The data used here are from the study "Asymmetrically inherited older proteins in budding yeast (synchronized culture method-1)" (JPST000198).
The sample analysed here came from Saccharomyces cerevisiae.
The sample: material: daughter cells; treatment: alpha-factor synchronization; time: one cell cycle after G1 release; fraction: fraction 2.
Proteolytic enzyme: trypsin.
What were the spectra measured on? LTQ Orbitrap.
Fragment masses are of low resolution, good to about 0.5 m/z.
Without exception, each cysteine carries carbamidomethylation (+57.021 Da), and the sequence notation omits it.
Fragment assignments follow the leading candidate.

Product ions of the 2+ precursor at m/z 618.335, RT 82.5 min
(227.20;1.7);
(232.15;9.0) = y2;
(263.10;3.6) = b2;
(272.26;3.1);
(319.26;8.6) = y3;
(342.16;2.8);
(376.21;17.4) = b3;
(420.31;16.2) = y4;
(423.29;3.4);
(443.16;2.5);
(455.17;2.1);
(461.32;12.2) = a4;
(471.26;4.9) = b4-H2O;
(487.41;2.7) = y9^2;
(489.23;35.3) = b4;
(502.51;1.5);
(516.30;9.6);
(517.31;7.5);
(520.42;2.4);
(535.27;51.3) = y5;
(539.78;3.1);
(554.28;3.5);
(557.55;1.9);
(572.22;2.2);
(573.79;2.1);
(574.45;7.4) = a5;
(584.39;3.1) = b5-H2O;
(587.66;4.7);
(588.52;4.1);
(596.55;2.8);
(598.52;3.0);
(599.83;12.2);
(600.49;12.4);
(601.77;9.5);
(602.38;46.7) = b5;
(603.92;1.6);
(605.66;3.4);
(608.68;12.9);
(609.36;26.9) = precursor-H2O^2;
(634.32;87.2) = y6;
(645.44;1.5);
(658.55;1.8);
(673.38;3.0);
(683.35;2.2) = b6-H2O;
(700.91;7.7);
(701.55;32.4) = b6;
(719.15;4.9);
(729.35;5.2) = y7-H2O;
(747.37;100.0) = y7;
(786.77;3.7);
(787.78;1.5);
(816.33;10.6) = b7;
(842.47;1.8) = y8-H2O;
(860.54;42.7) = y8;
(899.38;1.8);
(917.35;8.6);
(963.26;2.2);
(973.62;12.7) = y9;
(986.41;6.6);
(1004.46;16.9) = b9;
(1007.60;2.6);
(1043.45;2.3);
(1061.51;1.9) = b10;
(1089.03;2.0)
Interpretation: FDIIIVDTSGR [99%]
Mods: none; Formula: C55H90N14O18; Calculated monoisotopic mass: 1234.6558 Da; Protein match: Signal recognition particle subunit SRP54 (SRP54, P20424); Location: 192-202; Species: Saccharomyces cerevisiae; Observed mass: 1234.655 Da